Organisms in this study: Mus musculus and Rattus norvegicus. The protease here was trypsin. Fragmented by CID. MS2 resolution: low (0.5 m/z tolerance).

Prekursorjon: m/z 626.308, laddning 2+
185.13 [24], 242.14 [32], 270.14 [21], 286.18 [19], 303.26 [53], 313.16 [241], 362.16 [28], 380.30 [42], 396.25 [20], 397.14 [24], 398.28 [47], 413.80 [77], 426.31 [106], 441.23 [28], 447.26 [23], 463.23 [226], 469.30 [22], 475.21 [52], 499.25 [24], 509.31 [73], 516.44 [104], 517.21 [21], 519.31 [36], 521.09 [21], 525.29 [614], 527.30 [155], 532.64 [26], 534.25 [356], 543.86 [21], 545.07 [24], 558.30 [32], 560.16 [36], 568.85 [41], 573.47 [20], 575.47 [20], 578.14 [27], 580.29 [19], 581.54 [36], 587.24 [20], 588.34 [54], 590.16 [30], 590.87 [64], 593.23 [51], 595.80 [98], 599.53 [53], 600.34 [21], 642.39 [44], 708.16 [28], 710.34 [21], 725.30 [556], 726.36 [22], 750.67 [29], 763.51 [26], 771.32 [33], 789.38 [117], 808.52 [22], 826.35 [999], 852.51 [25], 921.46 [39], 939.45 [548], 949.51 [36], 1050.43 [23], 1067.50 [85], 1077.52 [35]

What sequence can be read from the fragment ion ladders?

The precursor at m/z 626.308, charge 2+, has a neutral mass of 1250.601 Da.

From the C-terminus, the y series, with water plus one proton (19.018) as its origin:
y2 303.26: +284.24 = maybe F + H, or H + M(+15.99), or K/Q + R; order not shown
y3 463.23: +159.97 = C(+57.02)
y5 725.30: +262.07 = maybe D + F, or D + M(+15.99), or M + M, or V + Y; order not shown
y6 826.35: +101.05 = T
y7 939.45: +113.10 = L/I
y8 1067.50: +128.05 = K/Q
Remainder from the last y ion to MH+: 184.11 = maybe A + L/I, or P + S; order not shown

b ladder, read from the N-terminal end, beginning with a proton (1.007):
b2 185.13: +184.12 = maybe A + L/I, or P + S; order not shown
b3 313.16: +128.03 = K/Q
b4 426.31: +113.15 = L/I
b5 527.30: +100.99 = T
b6 642.39: +115.09 = D
b7 789.38: +146.99 = F
b8 949.51: +160.13 = C(+57.02)
b9 1077.52: +128.01 = K/Q
How far from the last b ion to MH+ minus water? 156.08 = R

Sequence with mass gaps: [184.12 Da](K/Q)LTDFC(cam)(K/Q)R. Each L may be isoleucine.

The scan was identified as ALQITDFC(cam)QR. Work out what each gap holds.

The gap of 184.12 is AL, calculated 184.121.
Whole peptide: calculated 1250.608 Da, measured 1250.601.

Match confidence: high, 99%
Annotated peaks: 185.13 -> b2 | 286.18 -> y2-NH3 | 303.26 -> y2 | 313.16 -> b3 | 398.28 -> a4 | 426.31 -> b4 | 463.23 -> y3 | 509.31 -> b5-H2O | 525.29 -> y8-H2O++ | 527.30 -> b5 | 534.25 -> y8++ | 590.87 -> y9++ | 593.23 -> y4-NH3 | 642.39 -> b6 | 725.30 -> y5 | 726.36 -> y5 isotope | 771.32 -> b7-H2O | 789.38 -> b7 | 826.35 -> y6 | 939.45 -> y7 | 949.51 -> b8 | 1050.43 -> y8-NH3 | 1067.50 -> y8 | 1077.52 -> b9